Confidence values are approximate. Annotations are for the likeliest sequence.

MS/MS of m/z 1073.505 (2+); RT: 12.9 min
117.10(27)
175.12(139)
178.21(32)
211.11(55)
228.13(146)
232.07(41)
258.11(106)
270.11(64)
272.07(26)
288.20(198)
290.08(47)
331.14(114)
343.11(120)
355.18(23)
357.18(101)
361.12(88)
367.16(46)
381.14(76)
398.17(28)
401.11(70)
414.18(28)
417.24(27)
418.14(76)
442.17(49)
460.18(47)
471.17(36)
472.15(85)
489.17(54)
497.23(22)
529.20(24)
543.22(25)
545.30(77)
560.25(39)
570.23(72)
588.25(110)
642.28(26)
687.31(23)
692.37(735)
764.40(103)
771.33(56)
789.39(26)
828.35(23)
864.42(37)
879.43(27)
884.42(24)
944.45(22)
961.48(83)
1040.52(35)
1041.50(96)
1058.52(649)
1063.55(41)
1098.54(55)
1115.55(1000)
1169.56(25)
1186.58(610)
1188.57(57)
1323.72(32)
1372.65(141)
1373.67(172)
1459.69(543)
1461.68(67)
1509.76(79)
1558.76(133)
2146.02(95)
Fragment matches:
175.12 y1+ +R
288.20 y2+ +I
417.24 y3+ +E
545.30 y5+ +GA
692.37 y6+ +F
864.42 y8+ +GD
961.48 y9+ +P
1058.52 y10+ +P
1115.55 y11+ +G
1186.58 y12+ +A
1372.65 y13+ +W
1459.69 y14+ +S
1558.76 y15+ +V
228.13 b2+ +VQ
357.18 b3+ +E
588.25 b5+ +C(+57.02)A
687.31 b6+ +V
789.39 y7-H2O+
944.45 y9-NH3+
1040.52 y10-H2O+
1041.50 y10-NH3+
1169.56 y12-NH3+
211.11 b2-NH3+
570.23 b5-H2O+
560.25 a5+
232.07 C(+57.02)A internal
258.11 QE internal
270.11 PGD internal
272.07 EC(+57.02)-H2O internal
290.08 EC(+57.02) internal
331.14 C(+57.02)AV internal
343.11 EC(+57.02)A-H2O internal
361.12 EC(+57.02)A internal
367.16 PPGD internal
418.14 QEC(+57.02) internal
460.18 EC(+57.02)AV internal
489.17 QEC(+57.02)A internal
First choice: VQEC(+57.02)AVSWAGPPGDFGAEIR
Certainty: almost certain
Formula: C94H140N26O30S; Theoretical neutral mass: 2144.9949 Da; Matched intensity: 81%; Backbone bonds with an ion: 15 of 19; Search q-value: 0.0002; Neutral mass: 2144.995 Da; Residues the ladder does not order: V1-Q2, C4-A5, G13-D14, G16-A17

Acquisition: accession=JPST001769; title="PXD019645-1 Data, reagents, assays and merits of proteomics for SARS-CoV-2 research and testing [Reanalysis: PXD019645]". Digestion was done with trypsin. The measurements were made on Orbitrap Fusion Lumos.